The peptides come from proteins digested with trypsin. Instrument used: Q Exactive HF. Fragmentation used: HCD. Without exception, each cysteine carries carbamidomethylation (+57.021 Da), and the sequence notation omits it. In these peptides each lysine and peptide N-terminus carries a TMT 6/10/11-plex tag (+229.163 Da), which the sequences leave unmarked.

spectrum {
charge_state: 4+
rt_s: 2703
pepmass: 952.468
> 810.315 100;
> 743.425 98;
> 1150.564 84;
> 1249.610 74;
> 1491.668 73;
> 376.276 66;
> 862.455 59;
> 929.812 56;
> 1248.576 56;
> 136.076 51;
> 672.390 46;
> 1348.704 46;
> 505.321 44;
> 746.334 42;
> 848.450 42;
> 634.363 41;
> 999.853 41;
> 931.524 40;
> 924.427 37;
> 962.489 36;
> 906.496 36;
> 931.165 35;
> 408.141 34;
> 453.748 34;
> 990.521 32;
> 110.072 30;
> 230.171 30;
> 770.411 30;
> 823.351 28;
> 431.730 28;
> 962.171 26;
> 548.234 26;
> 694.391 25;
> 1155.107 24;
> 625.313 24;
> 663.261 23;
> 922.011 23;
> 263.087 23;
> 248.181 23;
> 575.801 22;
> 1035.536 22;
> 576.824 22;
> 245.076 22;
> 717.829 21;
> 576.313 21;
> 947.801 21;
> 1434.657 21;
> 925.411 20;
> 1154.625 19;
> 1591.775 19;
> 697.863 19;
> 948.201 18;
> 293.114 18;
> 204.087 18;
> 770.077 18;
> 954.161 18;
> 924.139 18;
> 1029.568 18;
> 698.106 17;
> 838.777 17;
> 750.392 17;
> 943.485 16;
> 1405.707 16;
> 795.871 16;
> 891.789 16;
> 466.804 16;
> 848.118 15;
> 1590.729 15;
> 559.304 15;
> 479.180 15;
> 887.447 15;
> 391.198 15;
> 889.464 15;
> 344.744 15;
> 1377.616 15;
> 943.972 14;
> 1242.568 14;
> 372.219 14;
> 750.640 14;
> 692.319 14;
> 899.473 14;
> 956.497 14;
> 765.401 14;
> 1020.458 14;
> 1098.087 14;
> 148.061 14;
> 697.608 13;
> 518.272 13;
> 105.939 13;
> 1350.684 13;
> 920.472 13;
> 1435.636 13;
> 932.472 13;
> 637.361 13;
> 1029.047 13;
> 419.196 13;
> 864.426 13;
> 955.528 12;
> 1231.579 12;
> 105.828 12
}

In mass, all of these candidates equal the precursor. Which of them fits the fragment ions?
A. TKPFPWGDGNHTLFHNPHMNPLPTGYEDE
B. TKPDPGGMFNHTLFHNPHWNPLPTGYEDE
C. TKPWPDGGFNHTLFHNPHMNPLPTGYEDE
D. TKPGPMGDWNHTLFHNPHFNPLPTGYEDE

Choice A, TKPFPWGDGNHTLFHNPHMNPLPTGYEDE. The b and y ions that match come to 18 for A, 9 for B, 16 for C and 9 for D.

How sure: confident
Fragment matches: y1 = 148.061, y2 = 263.087, y7 = 810.315, y9 = 1020.458, b2 2+ = 344.744, b4 2+ = 466.804, b8 2+ = 694.391, b11 2+ = 848.450, b13 2+ = 955.528, b13 3+ = 637.361, b14 2+ = 1029.047, b16 2+ = 1154.625, b16 3+ = 770.077, b18 3+ = 848.118, b19 3+ = 891.789, b20 3+ = 929.812, b21 3+ = 962.171, b22 3+ = 999.853, y2-H2O = 245.076, prec-NH3 4+ = 948.201, internal-YED = 408.141, internal-PTGY = 419.196, internal-PTGYE = 548.234, internal-PTGYED = 663.261, imm(H) = 110.072, imm(Y) = 136.076, whole tag = 230.171, b16 3+ 13C = 770.411